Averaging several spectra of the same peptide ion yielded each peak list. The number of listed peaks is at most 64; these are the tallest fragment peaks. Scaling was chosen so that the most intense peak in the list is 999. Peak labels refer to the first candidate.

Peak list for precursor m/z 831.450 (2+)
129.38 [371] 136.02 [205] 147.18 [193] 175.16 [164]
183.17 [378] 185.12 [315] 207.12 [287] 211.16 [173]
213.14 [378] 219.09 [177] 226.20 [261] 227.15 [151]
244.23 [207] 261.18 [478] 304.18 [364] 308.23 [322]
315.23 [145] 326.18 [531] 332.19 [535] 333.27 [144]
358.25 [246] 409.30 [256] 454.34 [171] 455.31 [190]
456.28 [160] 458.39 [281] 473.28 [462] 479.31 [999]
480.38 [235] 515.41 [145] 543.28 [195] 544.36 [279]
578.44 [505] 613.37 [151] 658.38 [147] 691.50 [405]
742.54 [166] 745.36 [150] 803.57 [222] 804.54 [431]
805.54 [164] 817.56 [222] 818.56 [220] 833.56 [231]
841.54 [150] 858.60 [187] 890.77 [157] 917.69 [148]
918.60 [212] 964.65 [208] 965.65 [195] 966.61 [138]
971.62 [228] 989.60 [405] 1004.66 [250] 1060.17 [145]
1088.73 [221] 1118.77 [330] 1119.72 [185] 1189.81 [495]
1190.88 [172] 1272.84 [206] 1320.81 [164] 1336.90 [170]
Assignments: y1 147.18; y2 261.18; y3 332.19; y4 479.31; y5 578.44; y6 691.50; y7 804.54; y8 917.69; y9 1004.66; y10 1118.77; y11 1189.81; y12 1336.90; b2 213.14; b3 326.18; b4 473.28; b5 544.36; b6 658.38; b7 745.36; b8 858.60; b9 971.62; y2-NH3 244.23; y3-NH3 315.23; b3-H2O 308.23; b4-H2O 455.31; a2 185.12; y4 iso1 480.38; y7 iso1 805.54; y10 iso1 1119.72; y11 iso1 1190.88
Hits:
- DPLM(+15.99)ANSIILVFANK - very strong, 99%
Molecular formula: C75H124N18O22S
Calculated monoisotopic mass: 1660.8858 Da
Cleavages seen: 13 of 14
Order not fixed by the main ion series: D1-P2

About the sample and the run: Taxon: Zea mays. Ions fragmented via HCD. The fragment scans are low resolution (about ±0.5 m/z).